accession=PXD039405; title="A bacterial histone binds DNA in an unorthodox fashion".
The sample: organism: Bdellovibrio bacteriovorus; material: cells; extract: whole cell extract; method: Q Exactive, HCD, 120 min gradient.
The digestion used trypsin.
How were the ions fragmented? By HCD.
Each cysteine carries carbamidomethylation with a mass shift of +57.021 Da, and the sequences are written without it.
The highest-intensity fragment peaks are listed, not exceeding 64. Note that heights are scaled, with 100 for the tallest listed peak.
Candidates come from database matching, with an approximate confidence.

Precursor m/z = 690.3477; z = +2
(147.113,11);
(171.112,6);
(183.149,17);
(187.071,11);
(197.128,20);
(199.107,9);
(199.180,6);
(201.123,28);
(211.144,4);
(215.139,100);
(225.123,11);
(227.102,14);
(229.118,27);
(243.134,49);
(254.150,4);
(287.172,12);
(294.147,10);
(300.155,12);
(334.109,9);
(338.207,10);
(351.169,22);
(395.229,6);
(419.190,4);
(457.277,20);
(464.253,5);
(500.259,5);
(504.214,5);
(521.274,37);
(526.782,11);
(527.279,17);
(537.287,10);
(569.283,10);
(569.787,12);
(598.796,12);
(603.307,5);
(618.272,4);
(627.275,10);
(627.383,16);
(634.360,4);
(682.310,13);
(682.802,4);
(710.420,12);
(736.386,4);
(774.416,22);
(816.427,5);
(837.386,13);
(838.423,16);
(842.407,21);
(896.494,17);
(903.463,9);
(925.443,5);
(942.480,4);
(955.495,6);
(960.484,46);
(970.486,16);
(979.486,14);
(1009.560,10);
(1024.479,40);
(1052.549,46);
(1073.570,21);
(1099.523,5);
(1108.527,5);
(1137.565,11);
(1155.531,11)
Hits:
1) EILGEM[+15.9949]GLGLGM[+15.9949]K (near certain)
Molecular formula: C58H102N14O20S2
Intensity explained: 55%
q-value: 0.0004
Residues whose order the peaks leave open: E1-I2, G4-E5, M6-G7
Annotated peaks:
(147.113,11) y1;
(171.112,6) ?;
(183.149,17) ?;
(187.071,11) ?;
(197.128,20) ?;
(199.107,9) ?;
(199.180,6) ?;
(201.123,28) ?;
(211.144,4) ?;
(215.139,100) a2;
(225.123,11) b2-H2O;
(227.102,14) ?;
(229.118,27) ?;
(243.134,49) b2;
(254.150,4) ?;
(287.172,12) y3-CH4SO;
(294.147,10) y2;
(300.155,12) int(LGE);
(334.109,9) int(GEM[+15.9949]);
(338.207,10) b3-H2O;
(351.169,22) y3;
(395.229,6) b4-H2O;
(419.190,4) ?;
(457.277,20) y5-CH4SO;
(464.253,5) y4;
(500.259,5) ?;
(504.214,5) ?;
(521.274,37) y5;
(526.782,11) ?;
(527.279,17) ?;
(537.287,10) y11-CH4SO++;
(569.283,10) y11++;
(569.787,12) y11++ isotope;
(598.796,12) ?;
(603.307,5) ?;
(618.272,4) ?;
(627.275,10) ?;
(627.383,16) y7-CH4SO;
(634.360,4) y6;
(682.310,13) ?;
(682.802,4) ?;
(710.420,12) ?;
(736.386,4) ?;
(774.416,22) y8-CH4SO;
(816.427,5) ?;
(837.386,13) ?;
(838.423,16) y8;
(842.407,21) ?;
(896.494,17) ?;
(903.463,9) y9-CH4SO;
(925.443,5) ?;
(942.480,4) ?;
(955.495,6) ?;
(960.484,46) y10-CH4SO;
(970.486,16) ?;
(979.486,14) ?;
(1009.560,10) ?;
(1024.479,40) y10;
(1052.549,46) ?;
(1073.570,21) y11-CH4SO;
(1099.523,5) ?;
(1108.527,5) ?;
(1137.565,11) y11;
(1155.531,11) ?